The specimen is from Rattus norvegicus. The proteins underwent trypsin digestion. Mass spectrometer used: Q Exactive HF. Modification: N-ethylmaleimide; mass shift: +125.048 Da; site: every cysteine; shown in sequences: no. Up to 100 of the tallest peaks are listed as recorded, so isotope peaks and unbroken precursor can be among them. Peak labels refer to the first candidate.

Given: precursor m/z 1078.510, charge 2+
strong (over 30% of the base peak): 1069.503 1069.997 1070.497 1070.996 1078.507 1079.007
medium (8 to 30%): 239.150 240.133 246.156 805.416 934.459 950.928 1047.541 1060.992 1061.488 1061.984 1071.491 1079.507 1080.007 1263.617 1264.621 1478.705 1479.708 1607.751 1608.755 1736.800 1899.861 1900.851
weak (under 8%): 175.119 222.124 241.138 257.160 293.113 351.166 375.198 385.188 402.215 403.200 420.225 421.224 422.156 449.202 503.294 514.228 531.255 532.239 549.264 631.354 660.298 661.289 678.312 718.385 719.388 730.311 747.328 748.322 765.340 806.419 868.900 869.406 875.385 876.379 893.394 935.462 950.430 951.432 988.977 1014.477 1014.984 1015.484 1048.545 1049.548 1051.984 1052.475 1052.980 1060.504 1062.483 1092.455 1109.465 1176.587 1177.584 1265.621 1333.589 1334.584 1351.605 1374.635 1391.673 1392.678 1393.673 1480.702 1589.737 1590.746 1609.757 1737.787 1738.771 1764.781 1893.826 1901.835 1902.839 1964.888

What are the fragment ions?
175.119 (y1), 239.150 (b2-H2O), 240.133 (b2-NH3), 241.138 (b2-NH3 iso1), 246.156 (y2), 257.160 (b2), 293.113 (internal YE), 375.198 (y3), 402.215 (b3-H2O), 403.200 (b3-NH3), 420.225 (b3), 421.224 (b3 iso1), 422.156 (internal YEE), 503.294 (y4), 531.255 (b4-H2O), 532.239 (b4-NH3), 549.264 (b4), 631.354 (y5), 660.298 (b5-H2O), 661.289 (b5-NH3), 678.312 (b5), 718.385 (y6), 719.388 (y6 iso1), 747.328 (b6-H2O), 748.322 (b6-NH3), 765.340 (b6), 805.416 (y7), 806.419 (y7 iso1), 868.900 (y15 2+), 869.406 (y15 2+ iso1), 875.385 (b7-H2O), 876.379 (b7-NH3), 893.394 (b7), 934.459 (y8), 935.462 (y8 iso1), 950.430 (y16 2+), 950.928 (y16 2+ iso1), 951.432 (y16 2+ iso2), 1014.477 (y17 2+), 1014.984 (y17 2+ iso1), 1015.484 (y17 2+ iso2), 1047.541 (y9), 1048.545 (y9 iso1), 1049.548 (y9 iso2), 1069.503 (parent-H2O 2+), 1069.997 (parent-NH3 2+), 1070.497 (parent-NH3 2+ iso1), 1070.996 (parent-NH3 2+ iso2), 1071.491 (parent-NH3 2+ iso3), 1078.507 (parent 2+), 1079.007 (parent 2+ iso1), 1079.507 (parent 2+ iso2), 1080.007 (parent 2+ iso3), 1092.455 (b9-NH3), 1109.465 (b9), 1176.587 (y10), 1177.584 (y10 iso1), 1263.617 (y11), 1264.621 (y11 iso1), 1265.621 (y11 iso2), 1333.589 (b11-H2O), 1334.584 (b11-NH3), 1351.605 (b11), 1374.635 (y12-NH3), 1391.673 (y12), 1392.678 (y12 iso1), 1393.673 (y12 iso2), 1478.705 (y13), 1479.708 (y13 iso1), 1480.702 (y13 iso2), 1589.737 (y14-H2O), 1590.746 (y14-H2O iso1), 1607.751 (y14), 1608.755 (y14 iso1), 1609.757 (y14 iso2), 1736.800 (y15), 1764.781 (b15-NH3), 1893.826 (b16-NH3), 1899.861 (y16), 1900.851 (y16 iso1), 1964.888 (b17-NH3)

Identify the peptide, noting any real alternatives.
- QKYEESQSELESSQKEAR (99%)